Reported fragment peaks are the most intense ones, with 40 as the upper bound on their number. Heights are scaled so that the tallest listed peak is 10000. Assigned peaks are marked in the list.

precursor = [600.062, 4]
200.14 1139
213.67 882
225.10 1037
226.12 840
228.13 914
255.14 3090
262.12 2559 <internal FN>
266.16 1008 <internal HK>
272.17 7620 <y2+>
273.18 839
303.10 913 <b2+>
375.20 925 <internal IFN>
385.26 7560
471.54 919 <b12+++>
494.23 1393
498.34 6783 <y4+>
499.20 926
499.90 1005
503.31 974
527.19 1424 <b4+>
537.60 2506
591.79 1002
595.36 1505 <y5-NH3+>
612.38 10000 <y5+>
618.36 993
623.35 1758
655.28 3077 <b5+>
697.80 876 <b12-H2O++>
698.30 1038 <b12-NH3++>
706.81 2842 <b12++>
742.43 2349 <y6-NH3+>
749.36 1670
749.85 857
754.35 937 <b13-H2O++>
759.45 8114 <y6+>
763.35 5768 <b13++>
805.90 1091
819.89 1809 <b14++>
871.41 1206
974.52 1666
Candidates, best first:
#1 [+42.0106]-MESHKPSTNKDDLIFNIIPR (0.99)
Calculated monoisotopic mass: 2396.2158 Da; Intensity explained: 64%; Observed mass: 2396.219 Da; Order not fixed by the main ion series: M1-E2, S3-H4, P6-D12, P19-R20

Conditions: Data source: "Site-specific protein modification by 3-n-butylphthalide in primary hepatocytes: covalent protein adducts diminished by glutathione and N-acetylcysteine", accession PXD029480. Biological source: Rattus norvegicus. The protease used was trypsin. MS instrument: Q Exactive HF-X.